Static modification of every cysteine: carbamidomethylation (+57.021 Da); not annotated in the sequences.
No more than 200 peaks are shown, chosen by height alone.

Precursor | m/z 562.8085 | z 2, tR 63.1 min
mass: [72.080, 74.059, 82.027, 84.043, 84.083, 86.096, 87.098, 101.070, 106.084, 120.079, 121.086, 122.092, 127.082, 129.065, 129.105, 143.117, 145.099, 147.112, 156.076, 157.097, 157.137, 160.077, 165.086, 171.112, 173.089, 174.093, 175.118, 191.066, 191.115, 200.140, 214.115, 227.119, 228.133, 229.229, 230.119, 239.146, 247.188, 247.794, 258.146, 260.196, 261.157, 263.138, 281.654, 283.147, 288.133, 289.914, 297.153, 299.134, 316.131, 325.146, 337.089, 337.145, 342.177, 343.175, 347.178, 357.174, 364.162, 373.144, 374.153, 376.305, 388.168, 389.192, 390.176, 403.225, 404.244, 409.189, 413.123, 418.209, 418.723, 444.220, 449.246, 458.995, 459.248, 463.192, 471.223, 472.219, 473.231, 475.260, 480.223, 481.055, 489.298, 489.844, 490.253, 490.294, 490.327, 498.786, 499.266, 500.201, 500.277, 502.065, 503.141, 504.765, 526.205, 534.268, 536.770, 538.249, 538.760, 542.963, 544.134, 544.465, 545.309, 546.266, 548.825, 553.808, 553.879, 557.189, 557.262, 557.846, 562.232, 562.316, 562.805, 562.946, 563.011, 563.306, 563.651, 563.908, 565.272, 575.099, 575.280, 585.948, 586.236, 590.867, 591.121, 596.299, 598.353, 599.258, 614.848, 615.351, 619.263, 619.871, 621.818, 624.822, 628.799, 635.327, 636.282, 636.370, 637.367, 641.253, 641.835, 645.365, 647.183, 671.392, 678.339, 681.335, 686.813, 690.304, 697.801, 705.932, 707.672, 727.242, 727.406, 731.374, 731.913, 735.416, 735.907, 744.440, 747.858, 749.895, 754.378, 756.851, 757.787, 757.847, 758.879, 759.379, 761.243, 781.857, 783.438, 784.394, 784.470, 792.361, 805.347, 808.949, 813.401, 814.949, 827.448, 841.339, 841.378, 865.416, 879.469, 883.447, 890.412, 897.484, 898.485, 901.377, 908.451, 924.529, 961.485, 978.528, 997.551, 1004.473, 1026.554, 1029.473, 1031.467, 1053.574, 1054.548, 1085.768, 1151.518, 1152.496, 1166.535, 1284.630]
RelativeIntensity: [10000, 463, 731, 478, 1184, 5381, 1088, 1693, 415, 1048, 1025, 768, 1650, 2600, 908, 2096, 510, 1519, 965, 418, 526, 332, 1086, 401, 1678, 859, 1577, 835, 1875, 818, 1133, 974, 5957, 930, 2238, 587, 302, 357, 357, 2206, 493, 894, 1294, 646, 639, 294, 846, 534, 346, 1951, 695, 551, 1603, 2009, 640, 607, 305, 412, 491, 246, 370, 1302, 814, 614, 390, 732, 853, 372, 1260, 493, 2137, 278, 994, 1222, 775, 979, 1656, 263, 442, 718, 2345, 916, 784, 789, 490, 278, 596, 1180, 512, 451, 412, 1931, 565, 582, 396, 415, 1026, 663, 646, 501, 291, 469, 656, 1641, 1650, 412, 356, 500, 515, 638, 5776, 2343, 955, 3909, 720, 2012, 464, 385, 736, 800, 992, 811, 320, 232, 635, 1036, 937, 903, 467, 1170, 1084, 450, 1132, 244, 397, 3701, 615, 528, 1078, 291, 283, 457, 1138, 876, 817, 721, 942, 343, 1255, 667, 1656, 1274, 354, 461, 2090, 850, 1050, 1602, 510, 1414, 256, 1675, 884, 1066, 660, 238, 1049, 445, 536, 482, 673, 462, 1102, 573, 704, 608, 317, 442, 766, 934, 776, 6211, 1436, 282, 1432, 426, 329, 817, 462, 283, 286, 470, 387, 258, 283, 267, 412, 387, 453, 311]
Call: AGVNFFTQIK
Confidence in the match: 99%
Modified residues: none; Chemical formula: C53H81N13O14; Theoretical neutral mass: 1123.6026 Da; Mass error: -0.1 ppm; Backbone bonds with an ion: 8 of 9; Order not shown by the fragments: T7-Q8
Fragment matches: 72.080 immonium V, 897.484 y7, 228.133 b3, 562.805 p++, 86.096 immonium L/I, 563.306 p++ iso1, 636.370 y5, 129.065 b2, 489.298 y4, 260.196 y2, 449.246 y7++, 325.146 b4-NH3, 101.070 a2, 553.808 p-H2O++, 342.177 b4, 147.112 y1, 898.485 y7 iso1, 783.438 y6, 120.079 immonium F, 472.219 b5-NH3, 200.140 a3, 978.528 y8-H2O, 879.469 y7-H2O, 409.189 internal NFF, 84.043 immonium Q-NH3, 74.059 immonium T, 865.416 b8, 418.209 internal GVNF, 961.485 b9-NH3, 1053.574 y9

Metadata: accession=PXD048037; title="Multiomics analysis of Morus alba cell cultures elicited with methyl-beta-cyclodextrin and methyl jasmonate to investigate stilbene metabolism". Species: Morus alba. Experimental condition: material: suspension culture cells; extract: total protein, phenol extraction, tryptic digest; time: 72 h. The peptides come from proteins digested with trypsin. Mass spectrometer: 6550 iFunnel Q-TOF LC/MS. Fragmentation method: CID.